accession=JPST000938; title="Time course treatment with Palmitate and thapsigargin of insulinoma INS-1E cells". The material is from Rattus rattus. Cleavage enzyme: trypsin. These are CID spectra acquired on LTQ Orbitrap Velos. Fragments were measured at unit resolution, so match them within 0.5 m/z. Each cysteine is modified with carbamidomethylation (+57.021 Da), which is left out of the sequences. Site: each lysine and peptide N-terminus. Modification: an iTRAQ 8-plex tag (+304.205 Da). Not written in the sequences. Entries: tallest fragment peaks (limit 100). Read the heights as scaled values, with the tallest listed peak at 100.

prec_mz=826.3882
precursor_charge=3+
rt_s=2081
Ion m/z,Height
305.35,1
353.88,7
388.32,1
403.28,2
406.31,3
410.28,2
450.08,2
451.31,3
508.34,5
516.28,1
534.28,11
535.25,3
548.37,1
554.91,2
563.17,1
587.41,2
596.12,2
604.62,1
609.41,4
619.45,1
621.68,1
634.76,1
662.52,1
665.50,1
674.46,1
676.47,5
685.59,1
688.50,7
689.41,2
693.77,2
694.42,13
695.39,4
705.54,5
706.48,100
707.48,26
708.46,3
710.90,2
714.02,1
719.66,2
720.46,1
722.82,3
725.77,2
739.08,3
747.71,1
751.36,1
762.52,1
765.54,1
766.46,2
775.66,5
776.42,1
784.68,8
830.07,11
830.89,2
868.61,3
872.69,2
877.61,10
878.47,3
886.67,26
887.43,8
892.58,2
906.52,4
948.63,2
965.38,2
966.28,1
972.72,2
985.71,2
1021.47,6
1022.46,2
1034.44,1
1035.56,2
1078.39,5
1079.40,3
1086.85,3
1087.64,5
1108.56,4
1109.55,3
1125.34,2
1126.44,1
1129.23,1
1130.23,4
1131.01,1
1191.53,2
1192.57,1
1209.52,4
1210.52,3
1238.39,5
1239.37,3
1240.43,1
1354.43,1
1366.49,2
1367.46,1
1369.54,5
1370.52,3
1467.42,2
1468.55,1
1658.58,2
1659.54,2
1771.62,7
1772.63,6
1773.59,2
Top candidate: TQCPDDSTCCELPTGK
Conf.: very high, 99%
Alternatives: n/a
Modifications: only the fixed ones
Molecular formula: C86[13C]14H165N27[15N]2O37S3
Backbone bonds with an ion: 13 of 15
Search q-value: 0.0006
Order not shown by the fragments: P4-D5, S7-T8
Ions assigned: {"353.88": "y4^2", "406.31": "b1", "451.31": "y1", "508.34": "y2", "534.28": "b2", "535.25": "b2 isotope", "609.41": "y3", "688.50": "y4-18", "689.41": "y4-18 isotope", "694.42": "b3", "695.39": "b3 isotope", "706.48": "y4", "707.48": "y4 isotope", "830.07": "b11^2", "877.61": "b12-18^2", "886.67": "b12^2", "906.52": "b5", "948.63": "y6", "1021.47": "b6", "1022.46": "b6 isotope", "1209.52": "b8", "1210.52": "b8 isotope", "1369.54": "b9", "1370.52": "b9 isotope", "1771.62": "b12", "1772.63": "b12 isotope"}